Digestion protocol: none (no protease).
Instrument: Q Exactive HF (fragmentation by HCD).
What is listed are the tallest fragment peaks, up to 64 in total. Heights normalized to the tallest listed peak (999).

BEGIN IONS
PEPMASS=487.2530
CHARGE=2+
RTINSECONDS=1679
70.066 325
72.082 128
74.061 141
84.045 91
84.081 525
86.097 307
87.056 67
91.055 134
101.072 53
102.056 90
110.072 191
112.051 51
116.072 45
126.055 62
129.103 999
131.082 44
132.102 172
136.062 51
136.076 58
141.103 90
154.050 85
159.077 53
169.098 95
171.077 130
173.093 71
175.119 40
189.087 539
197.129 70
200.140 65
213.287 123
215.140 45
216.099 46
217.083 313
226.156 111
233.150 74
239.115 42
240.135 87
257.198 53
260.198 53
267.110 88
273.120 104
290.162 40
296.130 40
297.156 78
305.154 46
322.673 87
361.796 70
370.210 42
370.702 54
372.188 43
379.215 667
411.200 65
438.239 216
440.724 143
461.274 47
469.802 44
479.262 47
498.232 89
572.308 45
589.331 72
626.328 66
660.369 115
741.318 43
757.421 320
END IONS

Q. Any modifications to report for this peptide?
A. No modifications to list.

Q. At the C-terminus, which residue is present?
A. Leucine or isoleucine, L/I.

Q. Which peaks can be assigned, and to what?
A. 132.102 (y1 +L), 260.198 (y2 +K), 461.274 (y4 +NS), 589.331 (y5 +Q), 660.369 (y6 +A), 757.421 (y7 +P), 379.215 (y7++), 217.083 (b2 +SE), 572.308 (y5-NH3), 370.210 (y7-H2O++), 370.702 (y7-NH3++), 189.087 (a2), 297.156 (internal PAQ), 411.200 (internal PAQN), 498.232 (internal PAQNS), 626.328 (internal PAQNSK), 70.066 (imm. P), 84.045 (imm. E-H2O), 84.081 (imm. K-NH3), 86.097 (imm. L/I), 87.056 (imm. N), 101.072 (imm. Q), 102.056 (imm. E)

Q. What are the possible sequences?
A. SEPAQNSKL
Probability correct: 0.99
Close rivals: none